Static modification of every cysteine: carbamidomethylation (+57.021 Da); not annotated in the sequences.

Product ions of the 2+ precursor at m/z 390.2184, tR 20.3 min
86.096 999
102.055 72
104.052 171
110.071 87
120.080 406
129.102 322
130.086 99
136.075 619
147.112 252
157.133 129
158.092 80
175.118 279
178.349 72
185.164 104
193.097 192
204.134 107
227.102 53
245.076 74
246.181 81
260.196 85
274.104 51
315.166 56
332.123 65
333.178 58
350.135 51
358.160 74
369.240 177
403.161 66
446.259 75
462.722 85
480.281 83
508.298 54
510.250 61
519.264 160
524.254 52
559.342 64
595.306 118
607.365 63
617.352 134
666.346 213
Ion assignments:
y1+	147.112
y2+	246.181
y4+	480.281
y5+	595.306
y6+	666.346
y1-H2O+	129.102
y1-NH3+	130.086
a2+	157.133
internal ADS	274.104
internal DSF-H2O	332.123
internal DSF	350.135
imm(L/I)	86.096
imm(F)	120.080
Putative peptide: IADSFVK, very strong, 99%
Molecular formula: C36H58N8O11; Mass error: -0.3 ppm; Matched intensity: 47%; Neutral mass: 778.422 Da; Order taken from the database: S4-F5

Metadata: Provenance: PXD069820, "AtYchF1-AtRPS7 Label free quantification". Taxonomy: Arabidopsis thaliana. The sample: material: whole seedlings; time: 11 days old. The sample was digested using trypsin. Instrument used: Orbitrap Fusion Lumos. Fragmentation used: HCD.